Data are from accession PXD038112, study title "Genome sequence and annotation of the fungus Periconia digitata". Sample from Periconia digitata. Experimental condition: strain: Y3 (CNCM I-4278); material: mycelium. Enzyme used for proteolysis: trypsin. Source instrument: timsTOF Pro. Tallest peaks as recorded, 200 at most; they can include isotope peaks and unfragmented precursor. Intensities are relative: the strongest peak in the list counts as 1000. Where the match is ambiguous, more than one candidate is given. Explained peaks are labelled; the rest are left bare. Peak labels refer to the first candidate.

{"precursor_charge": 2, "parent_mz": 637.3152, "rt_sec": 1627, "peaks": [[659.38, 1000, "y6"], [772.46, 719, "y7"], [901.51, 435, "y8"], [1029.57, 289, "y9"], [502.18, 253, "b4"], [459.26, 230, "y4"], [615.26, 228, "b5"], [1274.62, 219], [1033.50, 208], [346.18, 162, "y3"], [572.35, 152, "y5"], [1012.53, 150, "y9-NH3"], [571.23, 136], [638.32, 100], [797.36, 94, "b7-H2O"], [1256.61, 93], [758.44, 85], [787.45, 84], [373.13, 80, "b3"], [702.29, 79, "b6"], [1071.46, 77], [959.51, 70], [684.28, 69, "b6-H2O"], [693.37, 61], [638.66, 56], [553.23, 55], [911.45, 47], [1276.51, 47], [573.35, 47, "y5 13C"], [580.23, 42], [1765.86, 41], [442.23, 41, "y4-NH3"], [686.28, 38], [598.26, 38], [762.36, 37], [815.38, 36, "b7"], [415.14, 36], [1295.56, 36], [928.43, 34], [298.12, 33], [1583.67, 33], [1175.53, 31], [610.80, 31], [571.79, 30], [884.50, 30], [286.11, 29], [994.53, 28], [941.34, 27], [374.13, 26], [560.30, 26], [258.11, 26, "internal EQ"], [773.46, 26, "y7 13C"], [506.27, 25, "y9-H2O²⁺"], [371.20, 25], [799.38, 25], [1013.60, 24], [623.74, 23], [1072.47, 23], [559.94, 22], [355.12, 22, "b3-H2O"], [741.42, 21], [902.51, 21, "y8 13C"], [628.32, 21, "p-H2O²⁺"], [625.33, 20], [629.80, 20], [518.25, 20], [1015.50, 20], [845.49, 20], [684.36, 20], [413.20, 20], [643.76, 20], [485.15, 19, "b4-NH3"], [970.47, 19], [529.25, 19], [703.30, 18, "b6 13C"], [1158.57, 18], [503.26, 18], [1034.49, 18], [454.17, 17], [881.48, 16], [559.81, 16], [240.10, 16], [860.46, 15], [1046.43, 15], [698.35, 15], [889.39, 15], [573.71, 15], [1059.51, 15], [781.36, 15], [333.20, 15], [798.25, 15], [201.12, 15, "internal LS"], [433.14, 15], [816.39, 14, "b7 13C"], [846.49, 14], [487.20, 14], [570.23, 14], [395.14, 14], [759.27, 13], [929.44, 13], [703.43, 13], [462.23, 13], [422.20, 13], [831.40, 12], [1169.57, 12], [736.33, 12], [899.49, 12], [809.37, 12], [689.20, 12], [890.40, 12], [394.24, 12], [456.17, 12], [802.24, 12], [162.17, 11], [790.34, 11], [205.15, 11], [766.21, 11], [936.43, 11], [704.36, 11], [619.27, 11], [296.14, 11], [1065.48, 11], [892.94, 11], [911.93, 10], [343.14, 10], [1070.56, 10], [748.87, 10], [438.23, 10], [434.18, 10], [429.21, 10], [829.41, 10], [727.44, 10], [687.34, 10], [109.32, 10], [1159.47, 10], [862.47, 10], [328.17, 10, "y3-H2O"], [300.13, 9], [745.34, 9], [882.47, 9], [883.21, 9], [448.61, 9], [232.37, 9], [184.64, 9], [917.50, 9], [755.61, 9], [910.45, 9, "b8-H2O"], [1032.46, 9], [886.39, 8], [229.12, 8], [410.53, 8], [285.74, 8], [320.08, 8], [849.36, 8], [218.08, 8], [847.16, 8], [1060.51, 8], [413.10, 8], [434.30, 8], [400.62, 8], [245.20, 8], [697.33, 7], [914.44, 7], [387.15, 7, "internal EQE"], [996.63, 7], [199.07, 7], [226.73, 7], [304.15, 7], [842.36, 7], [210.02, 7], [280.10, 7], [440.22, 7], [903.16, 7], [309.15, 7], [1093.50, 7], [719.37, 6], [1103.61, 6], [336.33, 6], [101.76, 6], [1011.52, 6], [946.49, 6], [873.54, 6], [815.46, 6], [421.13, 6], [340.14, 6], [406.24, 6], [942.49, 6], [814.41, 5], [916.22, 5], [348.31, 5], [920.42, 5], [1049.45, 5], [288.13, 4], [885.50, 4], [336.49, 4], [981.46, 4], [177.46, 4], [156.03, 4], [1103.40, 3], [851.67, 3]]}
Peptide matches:
1. DEQELSIIGNR, probability 99%
Mods: none
Monoisotopic mass: 1272.6310 Da
Explained intensity: 55%
Bond coverage: 7 of 10
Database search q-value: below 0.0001
From protein: Uncharacterized protein (PDIGIT_LOCUS15245, A0A9W4UX82)
Species: Periconia digitata